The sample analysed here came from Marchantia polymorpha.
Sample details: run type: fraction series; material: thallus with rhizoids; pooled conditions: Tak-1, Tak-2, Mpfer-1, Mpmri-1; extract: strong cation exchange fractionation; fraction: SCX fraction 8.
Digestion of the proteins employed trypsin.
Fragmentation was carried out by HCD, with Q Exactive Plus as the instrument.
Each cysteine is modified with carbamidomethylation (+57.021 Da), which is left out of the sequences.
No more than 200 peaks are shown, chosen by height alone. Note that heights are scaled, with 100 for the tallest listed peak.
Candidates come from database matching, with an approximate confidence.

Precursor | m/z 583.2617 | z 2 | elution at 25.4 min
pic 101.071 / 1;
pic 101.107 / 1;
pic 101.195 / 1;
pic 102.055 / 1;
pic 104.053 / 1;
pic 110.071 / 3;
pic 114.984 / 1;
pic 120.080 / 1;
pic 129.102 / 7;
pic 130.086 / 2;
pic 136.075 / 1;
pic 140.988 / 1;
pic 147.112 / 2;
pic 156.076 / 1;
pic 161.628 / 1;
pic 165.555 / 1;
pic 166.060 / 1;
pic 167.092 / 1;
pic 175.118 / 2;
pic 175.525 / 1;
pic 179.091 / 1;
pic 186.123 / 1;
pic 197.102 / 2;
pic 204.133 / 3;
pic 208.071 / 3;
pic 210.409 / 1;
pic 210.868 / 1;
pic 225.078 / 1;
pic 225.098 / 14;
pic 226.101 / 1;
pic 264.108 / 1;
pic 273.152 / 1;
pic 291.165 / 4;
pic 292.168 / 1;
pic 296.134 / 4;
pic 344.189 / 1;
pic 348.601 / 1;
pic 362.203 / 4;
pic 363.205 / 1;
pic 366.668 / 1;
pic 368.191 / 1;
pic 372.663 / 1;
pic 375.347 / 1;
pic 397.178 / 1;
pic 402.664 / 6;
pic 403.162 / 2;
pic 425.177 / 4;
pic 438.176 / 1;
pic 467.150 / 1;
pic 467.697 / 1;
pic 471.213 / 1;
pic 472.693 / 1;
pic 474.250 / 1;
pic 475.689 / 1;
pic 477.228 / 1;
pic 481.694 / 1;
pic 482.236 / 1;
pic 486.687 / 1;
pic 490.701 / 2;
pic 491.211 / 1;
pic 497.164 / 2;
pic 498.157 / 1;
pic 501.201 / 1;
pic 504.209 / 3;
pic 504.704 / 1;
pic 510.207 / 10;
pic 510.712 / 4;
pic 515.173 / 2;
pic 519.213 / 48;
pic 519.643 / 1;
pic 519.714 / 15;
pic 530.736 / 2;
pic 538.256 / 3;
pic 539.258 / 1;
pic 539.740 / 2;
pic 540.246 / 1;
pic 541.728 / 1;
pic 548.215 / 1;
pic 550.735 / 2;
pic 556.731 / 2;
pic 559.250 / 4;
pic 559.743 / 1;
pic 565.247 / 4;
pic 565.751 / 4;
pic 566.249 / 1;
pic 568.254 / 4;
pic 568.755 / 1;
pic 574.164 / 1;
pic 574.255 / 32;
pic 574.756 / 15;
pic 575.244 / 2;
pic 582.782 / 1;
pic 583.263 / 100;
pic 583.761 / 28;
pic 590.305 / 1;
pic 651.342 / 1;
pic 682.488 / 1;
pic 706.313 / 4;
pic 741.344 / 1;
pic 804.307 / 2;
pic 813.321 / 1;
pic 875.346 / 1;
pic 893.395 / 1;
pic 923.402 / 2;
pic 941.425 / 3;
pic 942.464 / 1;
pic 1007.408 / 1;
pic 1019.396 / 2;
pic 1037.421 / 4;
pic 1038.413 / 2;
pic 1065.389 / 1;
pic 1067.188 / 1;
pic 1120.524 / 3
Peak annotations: 147.112 y1, 204.133 y2, 291.165 y3, 362.203 y4, 515.173 y5, 741.344 y7, 941.425 y9, 471.213 y9²⁺, 539.740 y10²⁺, 225.098 b2, 296.134 b3, 425.177 b4, 538.256 b5, 651.342 b6, 804.307 b7, 402.664 b7²⁺, 875.346 b8, 438.176 b8²⁺, 481.694 b9²⁺, 1019.396 b10, 510.207 b10²⁺, 129.102 y1-H2O, 130.086 y1-NH3, 186.123 y2-H2O, 273.152 y3-H2O, 344.189 y4-H2O, 497.164 y5-H2O, 498.157 y5-NH3, 923.402 y9-H2O, 530.736 y10-H2O²⁺, 472.693 b9-H2O²⁺, 501.201 b10-H2O²⁺, 197.102 a2, 397.178 a4, 574.255 precursor-H2O²⁺, 101.107 immonium K, 102.055 immonium E, 110.071 immonium H, 226.101 b2+i, 292.168 y3+i, 363.205 y4+i, 403.162 b7²⁺+i, 510.712 b10²⁺+i, 539.258 b5+i, 540.246 y10²⁺+i, 574.756 precursor-H2O²⁺+i
Best match: SHAEILDASGK, carrying a calcium ion in place of two protons (+37.947 Da) at an undetermined site
Confidence: good, 90%
Protein match: Aminomethyltransferase, mitochondrial (AXG93_1474s1190, A0A176WBQ4) | Position in protein: 764-774 | Precursor neutral mass: 1164.509 Da